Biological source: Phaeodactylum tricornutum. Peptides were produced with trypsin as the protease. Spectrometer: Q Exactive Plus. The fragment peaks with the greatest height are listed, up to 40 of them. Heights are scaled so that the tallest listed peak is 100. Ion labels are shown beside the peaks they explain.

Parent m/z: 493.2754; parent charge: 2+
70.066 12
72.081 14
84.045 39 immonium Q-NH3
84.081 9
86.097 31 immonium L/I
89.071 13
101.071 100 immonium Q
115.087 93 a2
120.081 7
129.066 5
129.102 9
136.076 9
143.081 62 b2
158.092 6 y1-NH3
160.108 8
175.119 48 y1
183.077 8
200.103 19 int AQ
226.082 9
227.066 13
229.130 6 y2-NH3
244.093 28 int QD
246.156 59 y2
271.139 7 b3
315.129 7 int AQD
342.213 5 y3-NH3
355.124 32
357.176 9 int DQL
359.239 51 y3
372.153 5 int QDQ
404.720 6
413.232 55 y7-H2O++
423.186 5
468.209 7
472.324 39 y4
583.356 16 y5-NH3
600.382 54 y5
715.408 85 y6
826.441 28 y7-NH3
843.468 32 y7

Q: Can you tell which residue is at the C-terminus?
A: Arginine (R).

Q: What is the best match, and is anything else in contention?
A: AAQDQLLAR
Assignment confidence: 0.99

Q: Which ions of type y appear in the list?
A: y1, y2, y3, y4, y5, y6 and y7.

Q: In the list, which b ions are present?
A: b2 and b3.

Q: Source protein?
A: Fructose-bisphosphate aldolase (PTTT1_LOCUS32961, A0A8J9TRB0), residues 267 to 275.

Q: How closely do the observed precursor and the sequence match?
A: The error is +1.0 ppm relative to the theoretical m/z of 493.2749.